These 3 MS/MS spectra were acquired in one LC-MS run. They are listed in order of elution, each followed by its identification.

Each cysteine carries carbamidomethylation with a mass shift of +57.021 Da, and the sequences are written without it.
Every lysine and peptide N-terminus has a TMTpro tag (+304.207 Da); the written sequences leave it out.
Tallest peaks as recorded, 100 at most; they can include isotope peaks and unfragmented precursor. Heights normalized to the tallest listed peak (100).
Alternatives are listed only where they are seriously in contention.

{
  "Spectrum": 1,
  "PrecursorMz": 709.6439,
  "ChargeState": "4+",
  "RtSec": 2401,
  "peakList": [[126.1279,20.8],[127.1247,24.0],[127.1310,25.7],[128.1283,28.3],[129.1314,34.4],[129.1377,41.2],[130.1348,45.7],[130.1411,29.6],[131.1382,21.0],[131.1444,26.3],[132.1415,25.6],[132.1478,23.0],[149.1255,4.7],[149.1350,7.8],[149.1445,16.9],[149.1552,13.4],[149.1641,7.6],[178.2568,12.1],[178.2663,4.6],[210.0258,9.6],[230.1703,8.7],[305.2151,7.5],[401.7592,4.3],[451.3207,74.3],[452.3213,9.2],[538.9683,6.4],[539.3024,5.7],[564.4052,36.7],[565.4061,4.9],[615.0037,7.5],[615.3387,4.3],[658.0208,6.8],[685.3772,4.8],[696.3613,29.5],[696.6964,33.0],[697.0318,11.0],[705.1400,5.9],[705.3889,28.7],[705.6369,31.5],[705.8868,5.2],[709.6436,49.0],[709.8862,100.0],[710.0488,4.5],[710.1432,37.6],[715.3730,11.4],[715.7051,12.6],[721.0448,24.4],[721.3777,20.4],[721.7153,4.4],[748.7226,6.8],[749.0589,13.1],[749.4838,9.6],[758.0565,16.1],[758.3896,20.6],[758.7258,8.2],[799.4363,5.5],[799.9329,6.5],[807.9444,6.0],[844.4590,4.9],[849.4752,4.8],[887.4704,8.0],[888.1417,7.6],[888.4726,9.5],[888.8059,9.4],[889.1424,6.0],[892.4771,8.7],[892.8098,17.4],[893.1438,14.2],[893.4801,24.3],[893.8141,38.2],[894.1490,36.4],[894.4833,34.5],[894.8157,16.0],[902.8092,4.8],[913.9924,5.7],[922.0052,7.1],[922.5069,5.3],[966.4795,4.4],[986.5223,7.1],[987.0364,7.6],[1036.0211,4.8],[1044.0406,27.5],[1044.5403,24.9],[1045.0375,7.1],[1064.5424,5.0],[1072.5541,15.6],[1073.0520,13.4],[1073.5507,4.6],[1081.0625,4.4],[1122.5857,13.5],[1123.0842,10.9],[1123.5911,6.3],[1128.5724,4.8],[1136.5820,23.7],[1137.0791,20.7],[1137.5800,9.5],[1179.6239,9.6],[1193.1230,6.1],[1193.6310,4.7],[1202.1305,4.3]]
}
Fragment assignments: 451.3207 [y1] | 564.4052 [y2] | 749.4838 [y4] | 401.7592 [b4++] | 807.9444 [b11++] | 538.9683 [b11+++] | 922.0052 [b13++] | 615.0037 [b13+++] | 986.5223 [b14++] | 658.0208 [b14+++] | 1044.0406 [b15++] | 696.3613 [b15+++] | 1072.5541 [b16++] | 715.3730 [b16+++] | 1136.5820 [b17++] | 758.0565 [b17+++] | 1193.1230 [b18++] | 1179.6239 [y18-NH3++] | 685.3772 [b9-NH3++] | 799.4363 [b11-NH3++] | 705.1400 [p-H2O++++] | 705.3889 [p-NH3++++] | 709.6436 [p++++] | 305.2151 [cleaved tag] | 126.1279 [tag reporter] | 127.1247 [tag reporter] | 127.1310 [tag reporter] | 128.1283 [tag reporter] | 129.1314 [tag reporter] | 129.1377 [tag reporter] | 130.1348 [tag reporter] | 130.1411 [tag reporter] | 131.1382 [tag reporter] | 131.1444 [tag reporter] | 132.1415 [tag reporter] | 132.1478 [tag reporter] | 452.3213 [y1 13C] | 539.3024 [b11+++ 13C] | 565.4061 [y2 13C] | 615.3387 [b13+++ 13C] | 696.6964 [b15+++ 13C] | 697.0318 [b15+++ 13C2] | 705.6369 [p-NH3++++ 13C] | 705.8868 [p-NH3++++ 13C2] | 715.7051 [b16+++ 13C] | 758.3896 [b17+++ 13C] | 758.7258 [b17+++ 13C2] | 799.9329 [b11-NH3++ 13C] | 922.5069 [b13++ 13C] | 1044.5403 [b15++ 13C] | 1045.0375 [b15++ 13C2] | 1073.0520 [b16++ 13C] | 1073.5507 [b16++ 13C2] | 1137.0791 [b17++ 13C] | 1137.5800 [b17++ 13C2] | 1193.6310 [b18++ 13C]
Candidate sequences:
1) RIVENGQERVEVEEDGQLK, probability 99%
Formula: C108[13C]14H205N31[15N]4O41; Intensity explained: 62%

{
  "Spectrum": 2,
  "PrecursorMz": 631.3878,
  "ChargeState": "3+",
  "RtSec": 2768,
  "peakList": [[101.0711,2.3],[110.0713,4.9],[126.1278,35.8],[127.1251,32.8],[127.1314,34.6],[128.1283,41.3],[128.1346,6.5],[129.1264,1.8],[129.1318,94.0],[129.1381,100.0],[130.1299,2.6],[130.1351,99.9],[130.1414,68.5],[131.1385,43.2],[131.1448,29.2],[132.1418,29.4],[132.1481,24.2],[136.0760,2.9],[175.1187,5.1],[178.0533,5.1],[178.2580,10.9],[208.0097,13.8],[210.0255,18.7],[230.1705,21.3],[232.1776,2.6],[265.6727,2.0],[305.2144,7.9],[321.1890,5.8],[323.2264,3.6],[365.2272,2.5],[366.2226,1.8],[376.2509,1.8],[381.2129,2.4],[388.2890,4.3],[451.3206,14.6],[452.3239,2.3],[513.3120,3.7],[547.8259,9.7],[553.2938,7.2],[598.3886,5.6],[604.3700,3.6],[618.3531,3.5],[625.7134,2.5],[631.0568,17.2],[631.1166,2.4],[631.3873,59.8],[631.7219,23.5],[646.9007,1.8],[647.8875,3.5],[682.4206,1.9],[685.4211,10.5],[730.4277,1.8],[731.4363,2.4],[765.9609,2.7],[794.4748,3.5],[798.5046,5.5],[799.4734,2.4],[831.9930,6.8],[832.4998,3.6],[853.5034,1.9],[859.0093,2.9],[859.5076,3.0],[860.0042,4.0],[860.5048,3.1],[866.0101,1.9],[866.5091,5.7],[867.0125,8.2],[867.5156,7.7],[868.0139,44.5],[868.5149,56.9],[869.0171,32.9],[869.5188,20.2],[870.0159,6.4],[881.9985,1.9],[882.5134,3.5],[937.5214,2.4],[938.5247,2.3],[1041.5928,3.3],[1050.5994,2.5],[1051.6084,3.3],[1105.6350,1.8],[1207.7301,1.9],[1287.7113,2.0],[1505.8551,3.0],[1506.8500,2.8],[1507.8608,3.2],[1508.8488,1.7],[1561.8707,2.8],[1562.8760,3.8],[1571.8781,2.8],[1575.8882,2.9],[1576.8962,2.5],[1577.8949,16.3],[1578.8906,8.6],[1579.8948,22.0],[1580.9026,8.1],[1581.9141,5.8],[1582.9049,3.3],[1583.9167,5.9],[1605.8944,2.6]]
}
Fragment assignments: 451.3206 [y1] | 598.3886 [y2] | 685.4211 [y3] | 798.5046 [y4] | 1041.5928 [y6] | 765.9609 [y8++] | 547.8259 [b5++] | 1207.7301 [b6] | 604.3700 [b6++] | 647.8875 [b7++] | 625.7134 [p-NH3+++] | 631.3873 [p+++] | 305.2144 [cleaved tag] | 126.1278 [tag reporter] | 127.1251 [tag reporter] | 127.1314 [tag reporter] | 128.1283 [tag reporter] | 128.1346 [tag reporter] | 129.1264 [tag reporter] | 129.1318 [tag reporter] | 129.1381 [tag reporter] | 130.1299 [tag reporter] | 130.1351 [tag reporter] | 130.1414 [tag reporter] | 131.1385 [tag reporter] | 131.1448 [tag reporter] | 132.1418 [tag reporter] | 132.1481 [tag reporter] | 452.3239 [y1 13C] | 631.7219 [p+++ 13C]
Candidate sequences:
1) GGKNELSFK, probability 90%
Formula: C67[13C]21H145N15[15N]6O23; Intensity explained: 62%

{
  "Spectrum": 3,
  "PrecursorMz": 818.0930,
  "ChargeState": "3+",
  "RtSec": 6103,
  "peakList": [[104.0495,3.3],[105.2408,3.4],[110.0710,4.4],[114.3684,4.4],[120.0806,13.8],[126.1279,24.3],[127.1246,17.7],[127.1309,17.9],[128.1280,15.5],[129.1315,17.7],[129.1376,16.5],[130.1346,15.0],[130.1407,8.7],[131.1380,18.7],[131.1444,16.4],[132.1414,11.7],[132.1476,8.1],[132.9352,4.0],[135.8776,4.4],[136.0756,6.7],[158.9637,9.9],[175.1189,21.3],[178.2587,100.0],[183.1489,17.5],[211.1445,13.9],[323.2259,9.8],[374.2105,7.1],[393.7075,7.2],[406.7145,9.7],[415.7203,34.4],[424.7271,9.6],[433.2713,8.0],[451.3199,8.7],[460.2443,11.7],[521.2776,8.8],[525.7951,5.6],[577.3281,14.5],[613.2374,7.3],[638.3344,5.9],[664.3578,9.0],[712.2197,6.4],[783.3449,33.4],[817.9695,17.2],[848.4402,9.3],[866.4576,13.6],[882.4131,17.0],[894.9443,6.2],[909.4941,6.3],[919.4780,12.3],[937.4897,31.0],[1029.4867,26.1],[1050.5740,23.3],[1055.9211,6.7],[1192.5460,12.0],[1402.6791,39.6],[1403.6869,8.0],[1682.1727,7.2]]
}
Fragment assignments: 175.1189 [y1] | 613.2374 [y4] | 783.3449 [y6] | 882.4131 [y7] | 1029.4867 [y8] | 1192.5460 [y9] | 1402.6791 [y11] | 894.9443 [y15++] | 433.2713 [b1] | 577.3281 [b3] | 664.3578 [b4] | 866.4576 [b6] | 937.4897 [b7] | 1050.5740 [b8] | 848.4402 [b6-H2O] | 919.4780 [b7-H2O] | 909.4941 [a7] | 183.1489 [int. LP-CO] | 211.1445 [int. LP] | 521.2776 [int. PLYF] | 120.0806 [Imm-F] | 136.0756 [Imm-Y] | 126.1279 [tag reporter] | 127.1246 [tag reporter] | 127.1309 [tag reporter] | 128.1280 [tag reporter] | 129.1315 [tag reporter] | 129.1376 [tag reporter] | 130.1346 [tag reporter] | 130.1407 [tag reporter] | 131.1380 [tag reporter] | 131.1444 [tag reporter] | 132.1414 [tag reporter] | 132.1476 [tag reporter] | 1403.6869 [y11 13C]
Candidate sequences:
1) QSGSTTALPLYFVGLYCDR, probability 99%
Formula: C104[13C]7H171N25[15N]2O33S; Intensity explained: 66%

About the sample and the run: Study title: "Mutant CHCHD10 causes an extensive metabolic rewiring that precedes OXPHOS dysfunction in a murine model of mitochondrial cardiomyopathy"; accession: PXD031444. The sample analysed here came from Mus musculus. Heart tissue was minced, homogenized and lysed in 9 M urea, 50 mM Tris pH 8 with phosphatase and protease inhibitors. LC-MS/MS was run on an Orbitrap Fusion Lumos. Experimental condition: material: heart. Protein cleavage by trypsin. Run on Orbitrap Fusion Lumos, fragmented with HCD.